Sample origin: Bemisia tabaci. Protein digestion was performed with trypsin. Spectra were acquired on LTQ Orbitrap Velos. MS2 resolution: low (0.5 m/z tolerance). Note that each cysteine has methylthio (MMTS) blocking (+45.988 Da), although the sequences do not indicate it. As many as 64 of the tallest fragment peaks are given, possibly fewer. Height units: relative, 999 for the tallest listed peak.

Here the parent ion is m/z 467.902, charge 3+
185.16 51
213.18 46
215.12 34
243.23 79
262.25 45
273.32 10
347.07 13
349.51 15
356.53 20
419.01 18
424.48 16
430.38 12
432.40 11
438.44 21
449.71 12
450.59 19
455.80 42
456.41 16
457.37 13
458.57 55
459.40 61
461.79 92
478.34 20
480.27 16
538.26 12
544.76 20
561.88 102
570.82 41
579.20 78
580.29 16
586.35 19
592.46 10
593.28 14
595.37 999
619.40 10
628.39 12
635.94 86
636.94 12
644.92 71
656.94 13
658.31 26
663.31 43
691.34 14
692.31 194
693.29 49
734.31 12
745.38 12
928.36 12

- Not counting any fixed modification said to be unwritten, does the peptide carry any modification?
  Nope.

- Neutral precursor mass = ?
  That works out to 1400.684 Da: (m/z − 1.00728) × 3.

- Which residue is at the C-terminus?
  Lysine, written K.

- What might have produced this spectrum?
  IVTEYQYKDDK (99%)

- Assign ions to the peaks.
  262.25 → y2+
544.76 → y8++
595.37 → y9++
644.92 → y10++
213.18 → b2+
570.82 → b9++
635.94 → y10-H2O++
561.88 → b9-H2O++
185.16 → a2+
461.79 → precursor-H2O+++